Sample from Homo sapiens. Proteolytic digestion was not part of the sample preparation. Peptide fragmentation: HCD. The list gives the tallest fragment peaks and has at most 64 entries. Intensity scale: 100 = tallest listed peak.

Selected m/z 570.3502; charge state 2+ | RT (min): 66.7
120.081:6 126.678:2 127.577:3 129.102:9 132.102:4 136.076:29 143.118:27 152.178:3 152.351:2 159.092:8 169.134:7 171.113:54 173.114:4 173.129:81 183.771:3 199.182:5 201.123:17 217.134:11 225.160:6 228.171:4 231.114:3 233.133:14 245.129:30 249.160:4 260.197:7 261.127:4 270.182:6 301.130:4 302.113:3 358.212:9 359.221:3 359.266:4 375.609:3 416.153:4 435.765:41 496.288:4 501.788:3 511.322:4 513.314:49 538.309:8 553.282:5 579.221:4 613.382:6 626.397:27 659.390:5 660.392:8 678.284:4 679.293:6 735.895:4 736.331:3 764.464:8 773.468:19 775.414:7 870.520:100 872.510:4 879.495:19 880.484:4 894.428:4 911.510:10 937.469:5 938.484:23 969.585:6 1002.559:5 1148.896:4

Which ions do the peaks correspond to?
513.314 [y4], 626.397 [y5], 773.468 [y6], 870.520 [y7], 435.765 [y7²⁺], 969.585 [y8], 171.113 [b2], 270.182 [b3], 496.288 [b5-H2O], 143.118 [a2], 217.134 [internal PF-CO], 245.129 [internal PF], 358.212 [internal PFL], 120.081 [imm F]

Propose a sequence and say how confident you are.
AVVPFLPLQR
Est. probability: 0.99

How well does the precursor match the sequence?
m/z calculated: 570.3504. Resulting error: -0.4 ppm.

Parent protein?
Torsin-2A (TOR2A, Q5JU69), residues 256 to 265.

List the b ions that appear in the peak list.
b2 and b3.